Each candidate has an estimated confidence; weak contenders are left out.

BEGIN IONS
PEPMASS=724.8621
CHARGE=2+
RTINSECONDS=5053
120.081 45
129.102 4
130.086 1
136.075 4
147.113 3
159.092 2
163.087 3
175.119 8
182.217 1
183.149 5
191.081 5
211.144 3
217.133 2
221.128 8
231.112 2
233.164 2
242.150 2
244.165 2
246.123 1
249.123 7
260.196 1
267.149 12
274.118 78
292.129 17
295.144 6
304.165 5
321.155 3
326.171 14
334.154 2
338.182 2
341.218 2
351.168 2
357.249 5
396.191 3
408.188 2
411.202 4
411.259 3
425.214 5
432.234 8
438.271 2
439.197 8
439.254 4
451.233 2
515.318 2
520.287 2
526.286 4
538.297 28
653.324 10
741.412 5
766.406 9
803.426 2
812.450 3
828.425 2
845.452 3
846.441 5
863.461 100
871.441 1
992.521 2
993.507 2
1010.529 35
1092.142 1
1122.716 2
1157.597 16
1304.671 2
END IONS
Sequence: [Carbamyl]-TFFFPLDLSYR, probability 0.99
Chemical formula: C71H97N15O18
Theoretical neutral mass: 1447.7136 Da
Error: -2.7 ppm
Backbone bonds with an ion: 10 of 10
Protein match: Integrin alpha-M (ITGAM, P11215)
Taxon: Homo sapiens
Observed mass: 1447.710 Da
Residues whose order the peaks leave open: none
Fragment assignments:
mz,ion
175.119,y1 +R
338.182,y2 +Y
425.214,y3 +S
538.297,y4 +L
653.324,y5 +D
766.406,y6 +L
863.461,y7 +P
432.234,y7^2
1010.529,y8 +F
1157.597,y9 +F
1304.671,y10 +F
292.129,b2 +[Carbamyl]-TF
439.197,b3 +F
321.155,y2-NH3
408.188,y3-NH3
520.287,y4-H2O
845.452,y7-H2O
846.441,y7-NH3
992.521,y8-H2O
993.507,y8-NH3
274.118,b2-H2O
411.202,a3
183.149,PL-CO internal
211.144,PL internal
267.149,FF-CO internal
295.144,FF internal
326.171,PLD internal
439.254,PLDL internal
526.286,PLDLS internal
120.081,immonium F
136.075,immonium Y

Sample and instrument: Species of origin: Homo sapiens. Conditions of this sample: clinical group: histologically normal; time: adult; material: monocytes; extract: basic reversed-phase peptide fractionation; method: basic reversed-phase fractionation, LTQ Orbitrap Elite; fraction: 06. Frag. method: HCD.